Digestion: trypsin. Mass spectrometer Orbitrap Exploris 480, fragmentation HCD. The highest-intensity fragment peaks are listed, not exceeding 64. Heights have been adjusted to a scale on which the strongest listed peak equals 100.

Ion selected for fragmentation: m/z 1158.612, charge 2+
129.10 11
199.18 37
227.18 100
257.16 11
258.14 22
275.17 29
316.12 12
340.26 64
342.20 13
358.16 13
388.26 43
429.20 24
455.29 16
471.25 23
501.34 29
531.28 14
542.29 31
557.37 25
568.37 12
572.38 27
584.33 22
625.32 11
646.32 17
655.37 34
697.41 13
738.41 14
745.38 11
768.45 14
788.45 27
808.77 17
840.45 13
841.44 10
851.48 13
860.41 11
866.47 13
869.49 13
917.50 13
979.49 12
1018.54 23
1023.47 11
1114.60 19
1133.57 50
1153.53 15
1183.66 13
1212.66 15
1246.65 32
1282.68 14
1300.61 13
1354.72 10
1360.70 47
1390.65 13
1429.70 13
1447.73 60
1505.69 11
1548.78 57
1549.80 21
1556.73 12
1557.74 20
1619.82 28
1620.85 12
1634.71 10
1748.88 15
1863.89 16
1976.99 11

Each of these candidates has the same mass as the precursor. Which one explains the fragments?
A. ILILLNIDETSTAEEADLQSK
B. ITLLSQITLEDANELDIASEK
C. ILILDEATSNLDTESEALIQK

C, namely ILILDEATSNLDTESEALIQK.

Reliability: 0.99
Labelled peaks: 129.10 -> y1-H2O; 199.18 -> a2; 227.18 -> b2; 257.16 -> y2-H2O; 258.14 -> y2-NH3; 275.17 -> y2; 316.12 -> internal-DEA; 340.26 -> b3; 342.20 -> internal-ILD; 358.16 -> internal-LDE; 388.26 -> y3; 429.20 -> internal-LDEA; 455.29 -> internal-LILD; 471.25 -> internal-ILDE; 501.34 -> y4; 568.37 -> b5; 572.38 -> y5; 697.41 -> b6; 768.45 -> b7; 788.45 -> y7; 851.48 -> b8-H2O; 869.49 -> b8; 917.50 -> y8; 1018.54 -> y9; 1133.57 -> y10; 1183.66 -> b11; 1246.65 -> y11; 1360.70 -> y12; 1429.70 -> y13-H2O; 1447.73 -> y13; 1548.78 -> y14; 1619.82 -> y15; 1748.88 -> y16; 1863.89 -> y17; 1976.99 -> y18
Likely interfering peptide: LTIGPSIENGFYYDVDLGEGR/2 at m/z 1158.07, with 646.32 -> y6; 745.38 -> y7; 860.41 -> y8; 1023.47 -> y9